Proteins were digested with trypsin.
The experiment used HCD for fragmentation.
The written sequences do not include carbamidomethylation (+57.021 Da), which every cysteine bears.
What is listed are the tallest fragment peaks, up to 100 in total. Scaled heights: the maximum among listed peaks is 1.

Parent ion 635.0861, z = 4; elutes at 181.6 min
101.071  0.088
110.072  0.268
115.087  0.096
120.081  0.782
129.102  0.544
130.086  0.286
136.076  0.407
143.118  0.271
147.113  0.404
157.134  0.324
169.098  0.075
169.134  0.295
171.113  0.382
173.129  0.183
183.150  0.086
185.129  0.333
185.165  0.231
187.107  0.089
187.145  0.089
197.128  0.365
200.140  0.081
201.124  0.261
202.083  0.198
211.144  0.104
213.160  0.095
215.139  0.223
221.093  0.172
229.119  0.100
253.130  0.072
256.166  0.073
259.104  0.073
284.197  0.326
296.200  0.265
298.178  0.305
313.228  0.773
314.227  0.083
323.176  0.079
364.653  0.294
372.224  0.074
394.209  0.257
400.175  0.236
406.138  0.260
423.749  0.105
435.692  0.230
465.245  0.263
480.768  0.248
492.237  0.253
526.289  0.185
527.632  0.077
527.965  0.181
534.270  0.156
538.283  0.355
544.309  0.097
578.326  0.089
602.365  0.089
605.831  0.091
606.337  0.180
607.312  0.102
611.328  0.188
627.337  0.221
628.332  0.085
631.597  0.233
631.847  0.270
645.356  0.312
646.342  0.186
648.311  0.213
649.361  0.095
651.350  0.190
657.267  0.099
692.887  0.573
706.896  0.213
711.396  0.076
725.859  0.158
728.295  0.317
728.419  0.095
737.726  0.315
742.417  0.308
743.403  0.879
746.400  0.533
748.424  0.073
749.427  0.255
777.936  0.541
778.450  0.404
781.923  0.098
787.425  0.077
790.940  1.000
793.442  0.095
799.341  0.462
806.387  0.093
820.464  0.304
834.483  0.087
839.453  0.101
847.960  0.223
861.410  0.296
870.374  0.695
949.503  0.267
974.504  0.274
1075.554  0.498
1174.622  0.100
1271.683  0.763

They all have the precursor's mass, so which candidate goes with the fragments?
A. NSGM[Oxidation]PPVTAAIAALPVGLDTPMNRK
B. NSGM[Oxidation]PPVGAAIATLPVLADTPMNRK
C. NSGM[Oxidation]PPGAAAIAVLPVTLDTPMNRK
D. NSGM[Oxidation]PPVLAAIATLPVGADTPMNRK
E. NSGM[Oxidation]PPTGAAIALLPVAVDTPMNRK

Best fit: C
In terms of matched b and y ions, the counts are 10 for A, 10 for B, 22 for C, 9 for D and 9 for E.

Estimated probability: 99%
Peak identities: y1-H2O = 129.102, y1-NH3 = 130.086, y1 = 147.113, b2 = 202.083, internal-AAI = 256.166, b3 = 259.104, internal-IAV = 284.197, internal-PVT = 298.178, y5²⁺ = 323.176, internal-PPGAA = 394.209, b4 = 406.138, internal-PPGAAA = 465.245, internal-PVTLD = 526.289, y9²⁺ = 538.283, y11-H2O²⁺ = 627.337, y5-NH3 = 628.332, y5 = 645.356, b7 = 657.267, y12²⁺ = 692.887, y21³⁺ = 711.396, b8 = 728.295, y13²⁺ = 742.417, y6 = 746.400, y14²⁺ = 777.936, b9 = 799.341, y15²⁺ = 834.483, y7 = 861.410, b10 = 870.374, y8 = 974.504, y9 = 1075.554, y10 = 1174.622, y11 = 1271.683